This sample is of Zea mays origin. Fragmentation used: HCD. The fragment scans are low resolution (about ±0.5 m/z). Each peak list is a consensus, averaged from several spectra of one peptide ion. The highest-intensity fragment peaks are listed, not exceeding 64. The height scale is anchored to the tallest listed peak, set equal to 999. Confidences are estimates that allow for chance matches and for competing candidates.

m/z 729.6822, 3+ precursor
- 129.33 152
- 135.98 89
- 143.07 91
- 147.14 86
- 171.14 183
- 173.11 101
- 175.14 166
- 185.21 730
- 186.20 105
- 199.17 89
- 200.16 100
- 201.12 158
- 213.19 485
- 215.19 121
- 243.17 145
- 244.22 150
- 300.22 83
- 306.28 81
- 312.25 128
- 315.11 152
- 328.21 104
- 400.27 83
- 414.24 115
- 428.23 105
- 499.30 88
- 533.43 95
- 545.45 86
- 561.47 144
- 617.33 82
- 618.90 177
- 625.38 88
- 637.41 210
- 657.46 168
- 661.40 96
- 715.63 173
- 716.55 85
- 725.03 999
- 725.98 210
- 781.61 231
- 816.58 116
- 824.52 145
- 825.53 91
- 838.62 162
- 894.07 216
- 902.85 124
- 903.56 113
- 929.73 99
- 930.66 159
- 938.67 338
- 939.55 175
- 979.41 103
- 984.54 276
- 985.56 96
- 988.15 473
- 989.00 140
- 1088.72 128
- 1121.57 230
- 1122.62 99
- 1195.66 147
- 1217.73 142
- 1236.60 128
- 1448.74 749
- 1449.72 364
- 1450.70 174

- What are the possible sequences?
  IVVAENLPDDHC[+57.0215]YQNLMR
Reliability: near certain, 99%

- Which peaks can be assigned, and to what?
  725.03 -> y11(2+), 1448.74 -> y11, 185.21 -> a2, 213.19 -> b2, 988.15 -> y16(2+), 1449.72 -> y11+i, 938.67 -> y15(2+), 984.54 -> y7, 781.61 -> y12(2+), 1121.57 -> y8, 894.07 -> y14-18(2+), 618.90 -> y9(2+), 175.14 -> y1, 838.62 -> y13(2+), 824.52 -> y6, 561.47 -> y8(2+), 1236.60 -> y9, 312.25 -> b3, 902.85 -> y14(2+), 1122.62 -> y8+i, 985.56 -> y7+i, 661.40 -> y5, 533.43 -> y4, 825.53 -> y6+i, 306.28 -> y2

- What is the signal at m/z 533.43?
  The peak at m/z 533.43 is the ion y4, which here means the last 4 residues (NLMR), charge 1+.

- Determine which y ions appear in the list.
  y1, y2, y4, y5, y6, y7, y8, y9, y11, y12, y13, y14, y15 and y16.

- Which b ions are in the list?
  b2 and b3.

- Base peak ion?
  Ion y11(2+) is the peak at m/z 725.03: the last 11 residues (PDDHCYQNLMR), charge 2+.